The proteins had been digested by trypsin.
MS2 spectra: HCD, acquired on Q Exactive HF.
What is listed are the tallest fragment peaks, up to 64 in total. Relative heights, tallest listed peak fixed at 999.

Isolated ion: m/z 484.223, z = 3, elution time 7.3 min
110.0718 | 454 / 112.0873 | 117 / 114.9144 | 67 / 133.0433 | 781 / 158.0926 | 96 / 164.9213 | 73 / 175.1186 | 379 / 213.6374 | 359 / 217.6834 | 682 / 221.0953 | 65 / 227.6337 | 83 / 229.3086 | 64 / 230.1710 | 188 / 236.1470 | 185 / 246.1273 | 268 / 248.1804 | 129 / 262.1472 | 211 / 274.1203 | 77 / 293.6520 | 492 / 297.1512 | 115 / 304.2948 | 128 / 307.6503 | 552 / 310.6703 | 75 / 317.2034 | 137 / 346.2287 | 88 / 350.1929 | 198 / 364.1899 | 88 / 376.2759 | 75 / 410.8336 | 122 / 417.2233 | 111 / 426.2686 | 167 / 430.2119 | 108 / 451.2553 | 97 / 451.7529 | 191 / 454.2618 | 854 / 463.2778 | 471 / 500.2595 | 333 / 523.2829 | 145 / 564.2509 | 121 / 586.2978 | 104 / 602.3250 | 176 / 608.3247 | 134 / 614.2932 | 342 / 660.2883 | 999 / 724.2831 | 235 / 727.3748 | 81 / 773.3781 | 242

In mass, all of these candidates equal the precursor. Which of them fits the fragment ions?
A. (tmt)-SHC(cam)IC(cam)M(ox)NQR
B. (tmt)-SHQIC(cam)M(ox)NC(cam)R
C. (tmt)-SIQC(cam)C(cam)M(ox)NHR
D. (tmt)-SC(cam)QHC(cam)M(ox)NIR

Result: A, (tmt)-SHC(cam)IC(cam)M(ox)NQR. b and y ions matched: 11 for A, 4 for B, 2 for C and 2 for D.

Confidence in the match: 99%
Fragment assignments: 175.1186 y1, 417.2233 y3, 564.2509 y4, 724.2831 y5, 317.2034 b1, 454.2618 b2, 227.6337 b2(2+), 614.2932 b3, 307.6503 b3(2+), 727.3748 b4, 364.1899 b4(2+), 158.0926 y1-NH3, 500.2595 y4-CH4SO, 274.1203 y4-NH3(2+), 660.2883 y5-CH4SO, 426.2686 a2, 586.2978 a3, 110.0718 H immonium, 112.0873 R-NH3 immonium, 133.0433 C(cam) immonium, 230.1710 cleaved tag